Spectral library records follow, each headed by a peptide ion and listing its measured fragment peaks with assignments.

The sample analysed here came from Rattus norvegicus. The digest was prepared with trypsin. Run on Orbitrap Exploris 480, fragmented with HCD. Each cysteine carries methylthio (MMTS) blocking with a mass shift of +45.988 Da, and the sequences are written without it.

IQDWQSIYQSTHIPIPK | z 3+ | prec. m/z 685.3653
[110.071, 13] (H immonium)
[120.081, 28]
[129.102, 19] (y1-H2O)
[131.118, 37]
[136.076, 73] (Y immonium)
[147.113, 25] (y1)
[159.077, 13]
[159.092, 17] (W immonium)
[173.128, 11]
[175.119, 12]
[183.149, 12]
[199.180, 10]
[201.123, 14]
[217.137, 31]
[225.124, 19] (b2-NH3)
[226.156, 12] (y2-H2O)
[242.149, 44] (b2)
[244.094, 17]
[244.166, 100] (y2)
[249.159, 35]
[258.109, 9]
[274.119, 9]
[277.156, 11]
[294.181, 10]
[357.177, 23] (b3)
[430.171, 12] (int QDW)
[454.303, 36] (y4)
[499.194, 14]
[592.336, 18] (y10^2)
[628.834, 13]
[637.835, 55]
[688.359, 22]
[692.384, 16] (y12^2)
[730.356, 10]
[741.342, 16]
[747.903, 10] (y13-NH3^2)
[748.407, 11] (y13-NH3^2 iso1)
[756.416, 14] (y13^2)
[817.401, 9]
[849.457, 28] (y14^2)
[881.436, 10]
[892.529, 16] (y8)
[904.404, 10]
[906.456, 25]
[907.468, 28]
[924.433, 12]
[930.475, 11]
[940.465, 15]
[961.426, 26]
[962.457, 17]
[971.493, 10]
[1007.503, 12]
[1020.591, 13] (y9)
[1026.481, 13]
[1027.484, 16]
[1037.527, 13]
[1064.528, 35]
[1110.425, 18]
[1124.579, 33]
[1140.585, 14]
[1141.614, 9]
[1183.647, 32] (y10)
[1274.665, 30]
[1383.759, 15] (y12)
Probability correct: 99%

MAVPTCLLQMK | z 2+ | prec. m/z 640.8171
[110.071, 15]
[120.081, 49]
[129.102, 19] (y1-H2O)
[130.068, 7]
[130.087, 8] (y1-NH3)
[136.076, 30]
[143.119, 7]
[147.113, 16] (y1)
[157.134, 6]
[159.093, 6]
[169.134, 6]
[171.113, 11]
[175.090, 37] (a2)
[175.119, 14]
[185.130, 6]
[185.164, 16]
[187.144, 39]
[197.129, 8]
[199.109, 9]
[199.181, 9]
[201.124, 7]
[203.085, 100] (b2)
[215.139, 18]
[228.135, 7]
[244.094, 6]
[249.158, 11]
[272.162, 5]
[277.156, 7]
[302.152, 20] (b3)
[348.107, 5] (int PTC)
[406.212, 6] (y3)
[461.192, 10] (int PTCL)
[476.276, 5]
[490.242, 42] (y8^2)
[519.298, 7] (y4)
[574.273, 8] (int PTCLL)
[623.343, 5]
[679.378, 10]
[702.348, 11]
[736.424, 9]
[752.354, 9]
[753.391, 6]
[754.396, 8]
[777.368, 7]
[781.375, 16] (y6)
[824.402, 10]
[833.374, 5]
[851.437, 16]
[872.494, 10]
[882.422, 19] (y7)
[890.432, 11]
[909.473, 13]
[922.444, 5]
[923.477, 9]
[952.495, 12]
[979.476, 92] (y8)
[982.506, 6]
[1003.529, 7]
[1064.546, 9]
[1065.569, 23]
[1069.519, 10]
[1078.559, 7]
[1166.590, 6]
[1168.581, 6]
Probability correct: 99%

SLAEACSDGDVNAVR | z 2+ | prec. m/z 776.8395
[110.071, 14]
[120.081, 14]
[127.087, 9]
[129.102, 28]
[130.086, 9]
[136.076, 44]
[147.113, 26]
[155.081, 14]
[159.092, 10]
[173.092, 16] (int AE-CO)
[173.129, 72] (a2)
[175.119, 25] (y1)
[199.109, 9]
[201.087, 50] (int AE)
[201.123, 79] (b2)
[234.145, 9]
[237.123, 13]
[272.124, 26] (int AEA)
[272.161, 37] (b3)
[284.138, 12]
[299.138, 19]
[327.130, 13]
[341.156, 10]
[347.230, 8]
[373.208, 74] (a4)
[383.193, 11] (b4-H2O)
[401.204, 17] (b4)
[459.269, 13] (y4)
[474.260, 11]
[553.297, 10]
[558.341, 19] (y5)
[571.312, 50]
[614.323, 14]
[640.322, 11]
[662.307, 14]
[712.417, 22]
[713.411, 11]
[730.385, 41] (y7)
[734.369, 23]
[735.381, 12]
[748.359, 19]
[758.394, 18]
[759.358, 15]
[767.360, 14]
[845.409, 48] (y8)
[862.426, 20]
[863.440, 12]
[876.415, 9]
[888.422, 9]
[889.432, 13]
[932.442, 56] (y9)
[946.462, 29]
[966.462, 10]
[1039.477, 32]
[1041.495, 9]
[1081.441, 100] (y10)
[1124.525, 11]
[1152.479, 71] (y11)
[1224.574, 11]
[1225.574, 26]
[1227.622, 17]
[1281.515, 35] (y12)
[1352.556, 27] (y13)
[1353.581, 12]
Probability correct: 99%

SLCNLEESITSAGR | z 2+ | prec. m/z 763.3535
[110.071, 7]
[119.081, 15]
[120.081, 10]
[129.103, 6]
[136.076, 10]
[173.128, 47] (a2)
[175.071, 6]
[175.119, 9] (y1)
[185.165, 10]
[187.143, 6]
[195.077, 6]
[201.123, 35] (b2)
[213.159, 6]
[228.135, 7] (int NL)
[230.113, 46]
[232.140, 15] (y2)
[235.119, 9]
[264.047, 17] (int CN)
[270.145, 8]
[359.156, 48]
[377.132, 8] (int LCN)
[390.209, 12] (y4)
[414.270, 6]
[419.140, 7]
[447.137, 6] (b4-NH3)
[461.795, 17]
[464.164, 9] (b4)
[478.234, 7]
[491.258, 22] (y5)
[506.233, 7]
[510.321, 26]
[532.221, 6]
[549.253, 6] (a5)
[559.358, 10]
[560.226, 6] (b5-NH3)
[577.246, 11] (b5)
[583.857, 8]
[604.342, 11] (y6)
[642.844, 7]
[648.378, 6]
[672.441, 25]
[691.373, 37] (y7)
[704.399, 8]
[740.332, 6]
[753.931, 7]
[785.524, 16]
[820.415, 53] (y8)
[853.424, 6]
[857.438, 6]
[907.598, 42]
[922.590, 13]
[931.449, 9] (y9-H2O)
[949.460, 87] (y9)
[979.491, 6]
[1019.637, 100]
[1036.653, 5]
[1062.543, 26] (y10)
[1123.678, 9]
[1159.589, 6]
[1166.707, 14]
[1176.587, 18] (y11)
[1238.699, 13]
[1295.750, 20]
[1325.581, 27] (y12)
Probability correct: 99%